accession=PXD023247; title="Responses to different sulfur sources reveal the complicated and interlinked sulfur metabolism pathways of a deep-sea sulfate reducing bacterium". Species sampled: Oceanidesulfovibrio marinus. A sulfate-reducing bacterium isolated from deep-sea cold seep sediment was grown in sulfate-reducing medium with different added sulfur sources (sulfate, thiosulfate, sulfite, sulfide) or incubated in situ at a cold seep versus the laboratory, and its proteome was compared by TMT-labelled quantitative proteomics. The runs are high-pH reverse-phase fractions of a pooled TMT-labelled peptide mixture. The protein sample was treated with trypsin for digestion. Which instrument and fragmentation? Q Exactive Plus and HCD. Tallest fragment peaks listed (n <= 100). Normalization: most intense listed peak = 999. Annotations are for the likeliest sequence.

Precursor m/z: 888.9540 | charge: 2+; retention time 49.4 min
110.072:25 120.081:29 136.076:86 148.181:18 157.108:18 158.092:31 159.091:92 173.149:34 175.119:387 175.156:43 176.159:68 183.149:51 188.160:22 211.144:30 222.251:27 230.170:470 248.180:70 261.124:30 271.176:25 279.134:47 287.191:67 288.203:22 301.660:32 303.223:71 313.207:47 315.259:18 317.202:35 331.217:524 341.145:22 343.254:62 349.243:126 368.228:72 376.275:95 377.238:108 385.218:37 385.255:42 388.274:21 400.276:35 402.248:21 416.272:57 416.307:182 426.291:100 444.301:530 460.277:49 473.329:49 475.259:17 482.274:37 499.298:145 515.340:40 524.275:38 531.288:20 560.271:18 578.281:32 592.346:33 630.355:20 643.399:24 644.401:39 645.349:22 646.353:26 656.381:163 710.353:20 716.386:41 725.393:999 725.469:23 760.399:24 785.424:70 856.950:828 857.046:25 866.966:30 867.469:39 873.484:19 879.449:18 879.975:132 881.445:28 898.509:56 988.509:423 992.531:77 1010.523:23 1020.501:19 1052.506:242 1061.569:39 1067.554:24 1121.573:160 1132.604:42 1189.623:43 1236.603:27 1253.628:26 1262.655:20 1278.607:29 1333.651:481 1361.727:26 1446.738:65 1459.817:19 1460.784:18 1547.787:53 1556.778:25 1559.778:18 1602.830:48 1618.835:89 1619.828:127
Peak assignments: 175.119 is y1, 288.203 is y2, 385.255 is y3, 499.298 is y4, 725.393 is y6, 1010.523 is y9, 1067.554 is y10, 1253.628 is y11, 377.238 is b1, 524.275 is b2, 710.353 is b3, 1052.506 is b7, 1278.607 is b9, 157.108 is y1-H2O, 158.092 is y1-NH3, 271.176 is y2-NH3, 368.228 is y3-NH3, 482.274 is y4-NH3, 1236.603 is y11-NH3, 460.277 is b2-CH4SO, 646.353 is b3-CH4SO, 760.399 is b5-CH4SO, 873.484 is b6-CH4SO, 988.509 is b7-CH4SO, 349.243 is a1, 856.950 is parent-CH4SO++, 341.145 is internal-PEN, 120.081 is immonium F, 159.091 is immonium W, 230.170 is intact tag
Sequence: (tmt)-FM(ox)WGGLDPENPLR - very high, 99%
Modifications: a TMT 6/10/11-plex tag on the N-terminus and oxidation on M2
Theoretical neutral mass: 1775.8868 Da
Cleavages seen: 9 of 12
Species: Oceanidesulfovibrio marinus
Peptide ends: one end was not made by the enzyme
Residues whose order the peaks leave open: G5-D7, P8-E9